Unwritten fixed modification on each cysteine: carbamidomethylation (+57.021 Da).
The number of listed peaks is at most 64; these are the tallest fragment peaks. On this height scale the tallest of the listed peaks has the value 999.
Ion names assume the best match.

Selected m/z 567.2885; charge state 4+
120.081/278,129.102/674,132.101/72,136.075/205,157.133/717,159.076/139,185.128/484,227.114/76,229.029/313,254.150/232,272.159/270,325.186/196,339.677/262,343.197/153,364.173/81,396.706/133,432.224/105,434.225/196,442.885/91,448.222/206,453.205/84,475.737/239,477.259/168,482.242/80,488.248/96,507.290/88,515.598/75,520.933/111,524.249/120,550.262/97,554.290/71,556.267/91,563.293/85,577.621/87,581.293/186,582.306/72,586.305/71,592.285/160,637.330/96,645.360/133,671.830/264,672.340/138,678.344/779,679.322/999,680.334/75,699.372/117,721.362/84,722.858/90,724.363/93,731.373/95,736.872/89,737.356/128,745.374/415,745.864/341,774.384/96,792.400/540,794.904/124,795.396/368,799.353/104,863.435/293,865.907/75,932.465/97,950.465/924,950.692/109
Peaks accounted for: 434.225 = y4; 581.293 = y5 +F; 678.344 = y6 +P; 339.677 = y6²⁺; 699.372 = b6; 671.830 = b11²⁺; 448.222 = b11³⁺; 745.374 = b12²⁺ +F; 794.904 = b13²⁺ +V; 129.102 = y1-H2O; 563.293 = y5-H2O; 554.290 = b5-NH3; 120.081 = imm(F)
Best match: KEALEQKDREDFVPFTGEK (prob. 90%)
Elemental formula: C100H156N26O34 | Calculated monoisotopic mass: 2265.1277 Da | Precursor mass error: -1.2 ppm | Explained intensity: 27% | Source protein: Tropomodulin-2 (TMOD2, Q9NZR1) | Organism: Homo sapiens | Precursor neutral mass: 2265.125 Da | Order not shown by the fragments: K1-Q6, K7-D11, T16-K19

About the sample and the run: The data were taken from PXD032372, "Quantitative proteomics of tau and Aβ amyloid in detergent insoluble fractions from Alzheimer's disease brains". The sample analysed here came from Homo sapiens. Sample details: material: frontal cortex; clinical group: Alzheimer's disease. The peptides result from digestion with Lys-N. Which instrument and fragmentation? Orbitrap Eclipse and HCD.